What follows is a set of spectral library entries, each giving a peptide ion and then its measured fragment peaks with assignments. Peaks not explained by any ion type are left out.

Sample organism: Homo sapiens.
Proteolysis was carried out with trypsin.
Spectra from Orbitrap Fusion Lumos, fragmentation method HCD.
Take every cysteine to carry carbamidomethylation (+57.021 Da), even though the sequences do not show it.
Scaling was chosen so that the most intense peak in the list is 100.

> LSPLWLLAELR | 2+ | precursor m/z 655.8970
159.091 9 immonium W
173.128 7 a2+
175.119 8 y1+
183.149 35 int(PL-CO)
201.123 8 b2+
211.143 28 int(PL)
272.175 3 int(LW-CO)
280.165 8 b3-H2O+
288.202 12 y2+
298.176 5 b3+
300.170 4 int(LW)
397.223 17 int(PLW)
417.245 6 y3+
484.256 4 int(SPLW)
488.282 23 y4+
510.306 11 int(PLWL)
555.836 27 y9++
597.336 4 b5+
599.355 4 y10++
601.366 39 y5+
623.388 6 int(PLWLL)
692.415 3 b6-H2O+
714.450 49 y6+
900.529 100 y7+
1013.614 21 y8+
1110.665 27 y9+
1197.692 4 y10+
Reliability: firm